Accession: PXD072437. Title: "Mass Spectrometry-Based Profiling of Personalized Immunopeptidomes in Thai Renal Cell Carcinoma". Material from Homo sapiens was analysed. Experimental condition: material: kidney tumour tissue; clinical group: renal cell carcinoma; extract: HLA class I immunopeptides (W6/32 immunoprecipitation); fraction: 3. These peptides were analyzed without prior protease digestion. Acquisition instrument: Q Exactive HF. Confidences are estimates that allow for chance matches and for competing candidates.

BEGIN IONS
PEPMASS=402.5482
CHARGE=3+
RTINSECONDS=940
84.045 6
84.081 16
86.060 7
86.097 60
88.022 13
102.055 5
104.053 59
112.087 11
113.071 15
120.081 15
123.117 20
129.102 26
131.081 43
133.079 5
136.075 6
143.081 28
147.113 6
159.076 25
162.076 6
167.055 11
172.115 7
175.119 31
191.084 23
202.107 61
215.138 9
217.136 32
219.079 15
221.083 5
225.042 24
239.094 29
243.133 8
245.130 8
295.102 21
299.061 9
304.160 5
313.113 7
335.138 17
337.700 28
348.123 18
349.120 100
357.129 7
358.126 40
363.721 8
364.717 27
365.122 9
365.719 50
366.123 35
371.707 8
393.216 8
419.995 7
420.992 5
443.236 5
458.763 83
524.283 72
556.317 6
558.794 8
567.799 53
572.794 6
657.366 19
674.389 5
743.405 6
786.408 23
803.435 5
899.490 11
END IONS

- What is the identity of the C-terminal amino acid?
  R = arginine.

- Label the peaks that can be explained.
  m/z 84.045: Imm-E-H2O
m/z 86.097: Imm-L/I
m/z 102.055: Imm-E
m/z 104.053: Imm-M
m/z 112.087: Imm-R-NH3
m/z 131.081: a2
m/z 159.076: b2
m/z 175.119: y1
m/z 191.084: int. SM-CO
m/z 215.138: int. TL
m/z 217.136: int. ML-CO
m/z 219.079: int. SM
m/z 243.133: int. LE
m/z 245.130: int. ML
m/z 304.160: y2
m/z 337.700: y5 2+
m/z 393.216: y6-H2O 2+
m/z 443.236: y3-NH3
m/z 458.763: y7 2+
m/z 524.283: y8 2+
m/z 556.317: y4-NH3
m/z 558.794: y9-H2O 2+
m/z 567.799: y9 2+
m/z 657.366: y5-NH3
m/z 674.389: y5
m/z 786.408: y6-NH3
m/z 803.435: y6
m/z 899.490: y7-NH3

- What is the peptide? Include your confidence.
  * ASMLETLRER (99%)

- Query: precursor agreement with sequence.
  The calculated m/z is 402.5484, so the error is -0.5 ppm.

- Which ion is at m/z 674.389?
  For m/z 674.389, the assignment is y5: the last 5 residues (TLRER), charge 1+.

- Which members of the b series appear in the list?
  b2.